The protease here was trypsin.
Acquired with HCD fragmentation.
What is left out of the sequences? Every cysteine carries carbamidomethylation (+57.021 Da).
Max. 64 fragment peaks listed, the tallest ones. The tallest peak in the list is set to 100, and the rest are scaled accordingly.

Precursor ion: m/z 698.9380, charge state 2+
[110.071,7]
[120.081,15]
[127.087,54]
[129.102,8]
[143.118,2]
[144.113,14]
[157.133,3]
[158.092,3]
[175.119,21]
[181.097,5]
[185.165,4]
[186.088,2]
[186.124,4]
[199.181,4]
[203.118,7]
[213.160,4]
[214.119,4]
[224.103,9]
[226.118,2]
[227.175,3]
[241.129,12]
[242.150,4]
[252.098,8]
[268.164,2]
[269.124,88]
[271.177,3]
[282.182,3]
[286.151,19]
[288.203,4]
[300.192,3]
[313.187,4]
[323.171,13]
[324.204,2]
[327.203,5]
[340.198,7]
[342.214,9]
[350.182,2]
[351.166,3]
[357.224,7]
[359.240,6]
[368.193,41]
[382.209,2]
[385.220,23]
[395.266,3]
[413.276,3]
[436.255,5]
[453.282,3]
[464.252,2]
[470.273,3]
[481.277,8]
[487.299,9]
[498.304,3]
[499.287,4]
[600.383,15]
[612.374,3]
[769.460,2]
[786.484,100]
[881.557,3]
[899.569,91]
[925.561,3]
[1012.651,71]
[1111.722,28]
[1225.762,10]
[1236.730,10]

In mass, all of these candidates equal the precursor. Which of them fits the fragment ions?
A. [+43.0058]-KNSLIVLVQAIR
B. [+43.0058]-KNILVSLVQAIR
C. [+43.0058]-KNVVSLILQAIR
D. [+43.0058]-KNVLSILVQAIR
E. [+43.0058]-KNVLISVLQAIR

The answer is E. Matches among the b and y ions: 7 for A, 8 for B, 10 for C, 11 for D and 13 for E.

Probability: 0.99
Fragment matches: 144.113 = a1+, 158.092 = y1-NH3+, 175.119 = y1+, 185.165 = int. VL-CO, 186.124 = int. NV-CO, 199.181 = int. LI-CO, 213.160 = int. VL, 214.119 = int. NV, 227.175 = int. LI, 242.150 = int. LQ, 269.124 = b2-NH3+, 271.177 = y2-NH3+, 282.182 = int. ISV-H2O, 286.151 = b2+, 288.203 = y2+, 300.192 = int. ISV, 313.187 = int. LQA, 327.203 = int. NVL, 342.214 = y3-NH3+, 357.224 = a3+, 359.240 = y3+, 368.193 = b3-NH3+, 385.220 = b3+, 413.276 = int. VLIS, 470.273 = y4-NH3+, 481.277 = b4-NH3+, 487.299 = y4+, 498.304 = b4+, 600.383 = y5+, 769.460 = y7-NH3+, 786.484 = y7+, 881.557 = y8-H2O+, 899.569 = y8+, 1012.651 = y9+, 1111.722 = y10+, 1225.762 = y11+